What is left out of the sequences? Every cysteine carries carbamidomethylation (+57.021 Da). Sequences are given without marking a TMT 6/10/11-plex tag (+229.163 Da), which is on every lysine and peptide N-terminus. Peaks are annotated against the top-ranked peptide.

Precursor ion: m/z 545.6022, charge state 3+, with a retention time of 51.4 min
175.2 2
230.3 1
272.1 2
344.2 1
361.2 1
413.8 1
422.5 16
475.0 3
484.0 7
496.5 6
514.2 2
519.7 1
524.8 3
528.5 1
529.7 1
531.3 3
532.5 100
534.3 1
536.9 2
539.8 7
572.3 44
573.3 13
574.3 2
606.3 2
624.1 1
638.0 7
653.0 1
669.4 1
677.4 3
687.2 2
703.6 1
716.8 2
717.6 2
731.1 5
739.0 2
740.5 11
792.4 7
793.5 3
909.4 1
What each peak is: 572.3 y4 | 422.5 y6²⁺ | 606.3 b4 | 677.4 b5 | 792.4 b6 | 475.0 b7²⁺ | 532.5 b8²⁺ | 638.0 b10²⁺ | 731.1 b11²⁺ | 531.3 b3-H2O | 539.8 prec-H2O³⁺ | 573.3 y4 13C | 793.5 b6 13C
Peptide: TSMGADRDPNWR
Estimated confidence: firm, 99%
Next best: n/a
Elemental formula: C65[13C]4H108N21[15N]O22S
Calculated mass: 1633.7834 Da
Precursor error: +0.9 ppm
Matched intensity: 79%
Cleavages seen: 7 of 11
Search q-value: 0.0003
Protein match: E3 ubiquitin-protein ligase (PAPYR_3188, A0ABQ8UN07)
Residues: 1865-1876
Organism: Paratrimastix pyriformis
Order not fixed by the main ion series: T1-G4, P9-N10

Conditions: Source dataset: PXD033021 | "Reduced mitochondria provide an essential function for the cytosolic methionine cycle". Sample organism: Paratrimastix pyriformis. Conditions of this sample: material: cells; tmt channels: differential centrifugation subcellular fractions (LOPIT). The digesting enzyme was trypsin. Which instrument and fragmentation? Orbitrap Fusion and CID. Fragment masses are of low resolution, good to about 0.5 m/z.